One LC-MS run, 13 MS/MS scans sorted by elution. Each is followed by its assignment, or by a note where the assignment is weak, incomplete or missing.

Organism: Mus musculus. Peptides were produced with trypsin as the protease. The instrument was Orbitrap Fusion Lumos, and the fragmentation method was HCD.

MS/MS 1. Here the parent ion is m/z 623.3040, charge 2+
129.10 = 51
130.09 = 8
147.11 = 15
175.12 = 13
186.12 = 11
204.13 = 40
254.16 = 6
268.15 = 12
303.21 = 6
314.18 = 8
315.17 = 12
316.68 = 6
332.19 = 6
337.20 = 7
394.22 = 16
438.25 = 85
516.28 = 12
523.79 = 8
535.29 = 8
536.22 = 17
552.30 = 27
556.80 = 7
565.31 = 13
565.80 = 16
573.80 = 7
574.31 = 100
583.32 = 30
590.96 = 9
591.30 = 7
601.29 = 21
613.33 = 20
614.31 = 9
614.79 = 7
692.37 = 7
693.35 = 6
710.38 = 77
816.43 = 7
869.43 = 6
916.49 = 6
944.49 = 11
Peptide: TPRT[Phospho]PPPSQGK
Assignment confidence: fairly confident, 90%
Close rivals: T[Phospho]PRTPPPSQGK, doubtful, 10%
Positional isomers that this scan does not fully resolve.
From protein: Myelin basic protein (Mbp, P04370) | Residues whose order the peaks leave open: T1-T4, P7-S8
Peak identities (first sequence): y1-H2O at 129.10; y1-NH3 at 130.09; y1 at 147.11; y2-H2O at 186.12; y2 at 204.13; b5-H3PO4^2 at 268.15; y3-H2O at 314.18; y3-NH3 at 315.17; b6-H3PO4^2 at 316.68; y3 at 332.19; b3-H2O at 337.20; b4-H3PO4 at 438.25; y5 at 516.28; y10-H3PO4^2 at 523.79; b5-H3PO4 at 535.29; b4 at 536.22; parent-H3PO4^2 at 574.31; y6 at 613.33; parent-NH3^2 at 614.79; y7-H2O at 692.37; y7-NH3 at 693.35; y7 at 710.38; b8-H3PO4 at 816.43; b9-H3PO4 at 944.49

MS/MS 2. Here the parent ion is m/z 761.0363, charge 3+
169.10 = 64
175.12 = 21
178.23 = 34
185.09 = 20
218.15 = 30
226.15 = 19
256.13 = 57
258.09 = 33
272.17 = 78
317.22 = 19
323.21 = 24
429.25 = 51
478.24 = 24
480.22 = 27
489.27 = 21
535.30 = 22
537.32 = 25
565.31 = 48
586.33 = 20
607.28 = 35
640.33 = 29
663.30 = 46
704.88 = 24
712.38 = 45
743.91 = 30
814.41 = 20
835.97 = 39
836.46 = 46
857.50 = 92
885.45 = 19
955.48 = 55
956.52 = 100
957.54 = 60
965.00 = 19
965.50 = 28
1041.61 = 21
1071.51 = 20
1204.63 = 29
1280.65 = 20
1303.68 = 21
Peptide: PASPC[Carbamidomethyl]PSPGPGHALPPKPPS[Phospho]PR
Assignment confidence: fairly confident, 90%
From protein: MAP7 domain-containing protein 1 (Map7d1, A2AJI0) | Residues whose order the peaks leave open: P1-A2, P4-A13, P15-S20
Peak identities: b2 at 169.10; y1 at 175.12; SP internal at 185.09; PK internal at 226.15; b3 at 256.13; PC[Carbamidomethyl] internal at 258.09; y2 at 272.17; PPK internal at 323.21; y8-H3PO4^2 at 429.25; y8^2 at 478.24; y5-H3PO4 at 535.30; b13^2 at 607.28; y15-H3PO4^2 at 743.91; y17-H3PO4^2 at 835.97; y8-H3PO4 at 857.50; y8 at 955.48; y10-H3PO4 at 1041.61

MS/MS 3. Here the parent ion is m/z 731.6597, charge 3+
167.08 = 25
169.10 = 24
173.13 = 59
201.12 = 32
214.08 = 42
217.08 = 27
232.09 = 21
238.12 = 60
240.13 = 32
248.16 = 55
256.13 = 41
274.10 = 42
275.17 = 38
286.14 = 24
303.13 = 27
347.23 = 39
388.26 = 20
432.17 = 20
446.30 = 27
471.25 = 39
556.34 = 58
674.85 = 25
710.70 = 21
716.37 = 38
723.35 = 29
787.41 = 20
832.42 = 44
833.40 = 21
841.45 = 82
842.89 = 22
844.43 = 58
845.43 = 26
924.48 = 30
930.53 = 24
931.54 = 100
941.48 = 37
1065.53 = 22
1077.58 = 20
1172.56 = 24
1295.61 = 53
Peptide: SSGAEPSALGGGGGS[Phospho]PGAC[Carbamidomethyl]PALGAK
Assignment confidence: leaning, 70%
Close rivals: SSGAEPS[Phospho]ALGGGGGSPGAC[Carbamidomethyl]PALGAK, doubtful, 20%
Positional isomers that this scan does not fully resolve.
From protein: Reticulon-3 (Rtn3, Q9ES97)
Peak identities (first sequence): y2-NH3 at 201.12; b3-H2O at 214.08; b3 at 232.09; PSA-H2O internal at 238.12; PSA internal at 256.13; y3 at 275.17; b4 at 303.13; y4 at 388.26; b5 at 432.17; y10^2 at 471.25; y6 at 556.34; y7 at 716.37; y8 at 787.41; y20-H3PO4^2 at 832.42; y9 at 844.43; y10 at 941.48; y16-H3PO4 at 1295.61

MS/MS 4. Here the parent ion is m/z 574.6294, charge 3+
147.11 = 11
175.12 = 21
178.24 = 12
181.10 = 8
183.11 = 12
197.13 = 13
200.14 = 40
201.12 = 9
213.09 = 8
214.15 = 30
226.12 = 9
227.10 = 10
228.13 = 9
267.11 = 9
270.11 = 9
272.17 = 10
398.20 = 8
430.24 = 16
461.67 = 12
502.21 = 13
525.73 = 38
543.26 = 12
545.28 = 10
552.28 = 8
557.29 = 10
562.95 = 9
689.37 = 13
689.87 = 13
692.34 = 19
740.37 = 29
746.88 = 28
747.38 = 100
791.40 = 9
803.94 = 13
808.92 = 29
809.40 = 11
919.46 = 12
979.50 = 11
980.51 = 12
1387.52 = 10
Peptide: QIPGDKYQVFDSAPR with an M+1 precursor
Assignment confidence: confident, 98%
From protein: Ephexin-1 (Ngef, Q8CHT1) | Residues whose order the peaks leave open: Q1-I2, P3-Y7, S12-A13
Peak identities: y1 at 175.12; a2 at 214.15; PGD internal at 270.11; y2 at 272.17; PGDK internal at 398.20; y4 at 430.24; y5 at 545.28; y6 at 692.34; y13^2 at 740.37; y7 at 791.40; y8 at 919.46

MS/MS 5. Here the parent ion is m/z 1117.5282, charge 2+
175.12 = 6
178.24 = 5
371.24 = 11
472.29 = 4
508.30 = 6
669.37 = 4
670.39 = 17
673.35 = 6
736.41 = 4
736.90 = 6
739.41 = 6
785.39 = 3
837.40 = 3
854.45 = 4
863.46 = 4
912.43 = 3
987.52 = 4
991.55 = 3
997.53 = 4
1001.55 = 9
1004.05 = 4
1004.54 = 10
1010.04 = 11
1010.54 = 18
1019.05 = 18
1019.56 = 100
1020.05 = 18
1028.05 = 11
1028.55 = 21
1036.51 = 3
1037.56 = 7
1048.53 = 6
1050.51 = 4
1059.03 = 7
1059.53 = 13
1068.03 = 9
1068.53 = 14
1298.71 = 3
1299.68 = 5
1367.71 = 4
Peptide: GVGVPSS[Phospho]PVRAPPDS[Phospho]PTTPVR with an M+1 precursor
Assignment confidence: leaning, 75%
Close rivals: GVGVPS[Phospho]SPVRAPPDS[Phospho]PTTPVR with an M+1 precursor, doubtful, 10%
Positional isomers that this scan does not fully resolve.
From protein: Tau-tubulin kinase 1 (Ttbk1, Q6PCN3)
Peak identities (first sequence): y1 at 175.12; y3 at 371.24; y4 at 472.29; y6 at 670.39; y14-H3PO4^2 at 736.41; y14-H3PO4^2 13C at 736.90; y7-H3PO4 at 739.41; y14^2 at 785.39; y7 at 837.40; y8-H3PO4 at 854.45; y10-H3PO4 at 1048.53; parent-H3PO4^2 at 1068.03; parent-H3PO4^2 13C at 1068.53

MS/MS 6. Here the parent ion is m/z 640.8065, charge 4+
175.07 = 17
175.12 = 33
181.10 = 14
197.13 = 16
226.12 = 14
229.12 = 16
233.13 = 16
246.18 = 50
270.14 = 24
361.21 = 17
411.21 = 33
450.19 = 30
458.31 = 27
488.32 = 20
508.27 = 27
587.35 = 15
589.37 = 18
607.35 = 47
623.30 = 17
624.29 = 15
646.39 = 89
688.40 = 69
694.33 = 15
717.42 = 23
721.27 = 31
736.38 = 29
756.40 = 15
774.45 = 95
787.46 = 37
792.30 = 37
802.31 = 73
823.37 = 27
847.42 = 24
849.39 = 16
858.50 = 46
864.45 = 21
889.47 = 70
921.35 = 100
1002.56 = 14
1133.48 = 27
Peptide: SSILES[Phospho]PKKC[Carbamidomethyl]SN[Deamidated]GVQQEVFDVK
Assignment confidence: leaning, 75%
Close rivals: SSILES[Phospho]PKKC[Carbamidomethyl]SNGVQ[Deamidated]QEVFDVK, doubtful, 5%
From protein: Formin-2 (Fmn2, Q9JL04)
Peak identities (first sequence): b2 at 175.07; y2 at 246.18; b3-H2O at 270.14; y3 at 361.21; y4 at 508.27; y5 at 607.35; y11-H2O^2 at 623.30; y6 at 736.38; y7-NH3 at 847.42; y7 at 864.45

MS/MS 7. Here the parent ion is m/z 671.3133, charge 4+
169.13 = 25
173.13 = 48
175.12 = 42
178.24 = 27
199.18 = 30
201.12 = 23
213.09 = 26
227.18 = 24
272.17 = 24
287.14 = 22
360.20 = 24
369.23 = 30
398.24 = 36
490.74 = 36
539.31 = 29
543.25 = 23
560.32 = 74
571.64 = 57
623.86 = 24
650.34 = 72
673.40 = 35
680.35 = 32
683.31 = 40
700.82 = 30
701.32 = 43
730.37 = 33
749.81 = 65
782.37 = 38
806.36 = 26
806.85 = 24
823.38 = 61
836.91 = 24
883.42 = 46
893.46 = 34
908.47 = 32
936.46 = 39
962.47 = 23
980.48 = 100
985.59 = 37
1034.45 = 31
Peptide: T[Phospho]LGRRDSSDDWEIPDGQITVGQR with an M+1 precursor
Assignment confidence: doubtful, 30%
Close rivals: TLGRRDSS[Phospho]DDWEIPDGQITVGQR with an M+1 precursor, doubtful, 30%; TLGRRDS[Phospho]SDDWEIPDGQITVGQR with an M+1 precursor, doubtful, 30%
Positional isomers that this scan does not fully resolve.
From protein: Serine/threonine-protein kinase B-raf (Braf, P28028)
Peak identities (first sequence): y1 at 175.12; y3 at 360.20; b10-H3PO4^2 at 543.25; y5 at 560.32; y6 at 673.40; b12-H3PO4^2 at 700.82; b12-H3PO4^2 13C at 701.32; b12^2 at 749.81

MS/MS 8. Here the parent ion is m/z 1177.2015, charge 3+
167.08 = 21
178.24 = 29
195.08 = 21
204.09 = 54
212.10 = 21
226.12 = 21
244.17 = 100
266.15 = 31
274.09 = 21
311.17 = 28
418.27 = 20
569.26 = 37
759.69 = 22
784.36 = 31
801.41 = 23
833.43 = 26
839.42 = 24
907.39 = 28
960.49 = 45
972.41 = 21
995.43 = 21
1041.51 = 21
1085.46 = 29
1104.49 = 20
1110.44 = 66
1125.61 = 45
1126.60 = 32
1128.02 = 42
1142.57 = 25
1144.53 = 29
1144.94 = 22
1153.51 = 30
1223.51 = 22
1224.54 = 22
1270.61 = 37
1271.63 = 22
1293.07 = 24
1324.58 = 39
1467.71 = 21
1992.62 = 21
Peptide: GHREEEQEDLTKDMDEPS[Phospho]PVPNVEEVTLPK with an M+2 precursor
Assignment confidence: leaning, 80%
Close rivals: GHREEEQEDLTKDMDEPS[Phospho]PVPN[Deamidated]VEEVTLPK with an M+1 precursor, doubtful, 5%
A deamidated peptide is hard to tell from a heavier isotope of the unmodified one.
From protein: SWI/SNF complex subunit SMARCC2 (Smarcc2, Q6PDG5)
Peak identities (first sequence): y2 at 244.17; VPN internal at 311.17; PNVEE internal at 569.26; b13^2 at 784.36; b15^2 at 907.39; b8 at 995.43; b9 at 1110.44; y10 at 1125.61; y20-NH3^2 at 1144.53; b10 at 1223.51; b11 at 1324.58

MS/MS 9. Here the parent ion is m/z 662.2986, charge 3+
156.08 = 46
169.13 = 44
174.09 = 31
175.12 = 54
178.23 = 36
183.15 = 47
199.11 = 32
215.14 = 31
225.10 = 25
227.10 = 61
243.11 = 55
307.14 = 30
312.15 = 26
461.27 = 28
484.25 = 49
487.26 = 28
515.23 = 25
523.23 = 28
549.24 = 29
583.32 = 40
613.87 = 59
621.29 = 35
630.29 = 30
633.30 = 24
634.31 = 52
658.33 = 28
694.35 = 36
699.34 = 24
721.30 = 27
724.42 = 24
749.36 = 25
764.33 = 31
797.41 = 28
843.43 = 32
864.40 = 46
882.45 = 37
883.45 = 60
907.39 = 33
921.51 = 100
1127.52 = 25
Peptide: NS[Phospho]ASEEDHLPLQVLQSH with an M+1 precursor
Assignment confidence: leaning, 65%
Close rivals: NSAS[Phospho]EEDHLPLQVLQSH with an M+1 precursor, doubtful, 25%
Positional isomers that this scan does not fully resolve.
From protein: Transient receptor potential cation channel subfamily V member 2 (Trpv2, Q9WTR1)
Peak identities (first sequence): y1 at 156.08; y2-H2O at 225.10; y2 at 243.11; y8^2 at 461.27; y4 at 484.25; y5 at 583.32; y6-NH3 at 694.35; y8 at 921.51

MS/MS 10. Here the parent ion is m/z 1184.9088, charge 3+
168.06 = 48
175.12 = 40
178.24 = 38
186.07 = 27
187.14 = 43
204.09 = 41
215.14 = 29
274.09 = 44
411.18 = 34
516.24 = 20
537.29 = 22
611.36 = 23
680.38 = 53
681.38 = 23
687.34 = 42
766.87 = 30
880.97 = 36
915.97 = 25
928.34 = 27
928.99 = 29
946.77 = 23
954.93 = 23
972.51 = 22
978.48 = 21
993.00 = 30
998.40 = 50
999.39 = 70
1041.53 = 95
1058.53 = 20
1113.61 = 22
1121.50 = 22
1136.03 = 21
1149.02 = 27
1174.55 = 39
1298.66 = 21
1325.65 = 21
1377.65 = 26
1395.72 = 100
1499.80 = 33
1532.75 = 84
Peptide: RLNNLS[Phospho]PAS[Phospho]HLASSSPPPGLPSGLPSGLPSGSPSR with an M+1 precursor
Assignment confidence: tentative, 40%
Close rivals: RLNNLS[Phospho]PASHLAS[Phospho]SSPPPGLPSGLPSGLPSGSPSR with an M+1 precursor, doubtful, 15%; RLNNLS[Phospho]PASHLASSS[Phospho]PPPGLPSGLPSGLPSGSPSR with an M+1 precursor, doubtful, 15%; RLNNLS[Phospho]PASHLASS[Phospho]SPPPGLPSGLPSGLPSGSPSR with an M+1 precursor, doubtful, 10%
Positional isomers that this scan does not fully resolve.
Peak identities (first sequence): y1 at 175.12; b5 at 611.36; b6-H3PO4 at 680.38; y7 at 687.34; y20^2 at 928.99; y21^2 at 972.51; y11 at 1041.53; y14 at 1298.66; y15 at 1395.72

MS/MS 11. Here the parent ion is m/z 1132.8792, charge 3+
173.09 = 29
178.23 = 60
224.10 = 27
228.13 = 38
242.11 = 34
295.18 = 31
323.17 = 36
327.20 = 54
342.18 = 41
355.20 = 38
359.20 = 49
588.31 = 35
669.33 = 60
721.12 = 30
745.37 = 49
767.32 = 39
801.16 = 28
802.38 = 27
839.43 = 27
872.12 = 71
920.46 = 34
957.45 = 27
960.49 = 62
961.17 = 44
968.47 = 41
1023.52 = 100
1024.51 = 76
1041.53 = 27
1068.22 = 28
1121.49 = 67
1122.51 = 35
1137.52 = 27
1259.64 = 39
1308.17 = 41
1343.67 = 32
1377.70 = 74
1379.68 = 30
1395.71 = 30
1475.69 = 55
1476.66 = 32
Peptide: LNNLS[Phospho]PASHLASSSPPPGLPSGLPSGLPSGS[Phospho]PSR with an M+1 precursor
Assignment confidence: tentative, 45%
Close rivals: LNNLS[Phospho]PASHLASSSPPPGLPSGLPSGLPS[Phospho]GSPSR with an M+1 precursor, doubtful, 10%; LNNLSPASHLASSS[Phospho]PPPGLPSGLPSGLPSGS[Phospho]PSR with an M+1 precursor, doubtful, 10%; LNNLSPAS[Phospho]HLASSSPPPGLPSGLPSGLPSGS[Phospho]PSR with an M+1 precursor, doubtful, 10%
Positional isomers that this scan does not fully resolve.
Peak identities (first sequence): PSG-H2O internal at 224.10; b2 at 228.13; PSG internal at 242.11; b3 at 342.18; GLPS internal at 355.20; y3 at 359.20; y7-H3PO4 at 669.33; y7 at 767.32; y9-H3PO4 at 839.43; y19^2 at 920.46; b20-H3PO4^2 at 960.49; y11-H3PO4 at 1023.52; y11 at 1121.49; y15-H3PO4 at 1377.70; y15 at 1475.69

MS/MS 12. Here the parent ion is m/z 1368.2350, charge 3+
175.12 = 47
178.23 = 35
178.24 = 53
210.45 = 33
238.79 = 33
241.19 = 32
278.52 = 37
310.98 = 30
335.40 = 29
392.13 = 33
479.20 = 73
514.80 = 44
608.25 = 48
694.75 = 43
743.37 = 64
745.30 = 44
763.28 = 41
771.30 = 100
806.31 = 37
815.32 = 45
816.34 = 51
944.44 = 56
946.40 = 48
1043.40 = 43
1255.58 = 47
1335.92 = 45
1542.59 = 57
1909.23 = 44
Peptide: TETRS[Phospho]SVSDLVNSLTSEMLMLSPGS[Phospho]EEDEAHEGC[Carbamidomethyl]SR with an M+2 precursor
Assignment confidence: doubtful, 20%
Close rivals: TETRSS[Phospho]VSDLVNSLTSEMLMLSPGS[Phospho]EEDEAHEGC[Carbamidomethyl]SR with an M+2 precursor, doubtful, 15%; TET[Phospho]RSSVSDLVNSLTSEMLMLSPGS[Phospho]EEDEAHEGC[Carbamidomethyl]SR with an M+2 precursor, doubtful, 10%; T[Phospho]ETRSSVSDLVNSLTSEMLMLSPGS[Phospho]EEDEAHEGC[Carbamidomethyl]SR with an M+2 precursor, doubtful, 5%
Positional isomers that this scan does not fully resolve.
Peak identities (first sequence): y1 at 175.12; y4 at 479.20; y5 at 608.25; b7-H3PO4 at 743.37; y6 at 745.30; y14-H3PO4^2 at 771.30; y7 at 816.34; b9 at 1043.40; b11 at 1255.58

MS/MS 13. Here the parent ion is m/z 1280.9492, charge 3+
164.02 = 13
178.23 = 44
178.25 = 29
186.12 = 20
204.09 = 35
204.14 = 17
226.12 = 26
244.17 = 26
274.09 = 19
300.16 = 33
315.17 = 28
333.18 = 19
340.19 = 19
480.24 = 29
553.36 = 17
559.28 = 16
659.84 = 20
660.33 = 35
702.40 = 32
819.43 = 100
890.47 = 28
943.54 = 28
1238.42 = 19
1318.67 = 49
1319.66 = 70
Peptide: IADFGFSNLFTPGQLLKTWC[Carbamidomethyl]GS[Phospho]PPYAAPELFEGK with an M+2 precursor
Assignment confidence: doubtful, 30%
Close rivals: IADFGFSNLFT[Phospho]PGQLLKTWC[Carbamidomethyl]GSPPYAAPELFEGK with an M+2 precursor, doubtful, 20%; IADFGFSNLFTPGQLLKT[Phospho]WC[Carbamidomethyl]GSPPYAAPELFEGK with an M+2 precursor, doubtful, 5%
Positional isomers that this scan does not fully resolve.
Peak identities (first sequence): y2-H2O at 186.12; y2 at 204.14; b3 at 300.16; y3-H2O at 315.17; y3 at 333.18; y4 at 480.24; y12^2 at 659.84; y7 at 819.43; y8 at 890.47; y12 at 1318.67; y12 13C at 1319.66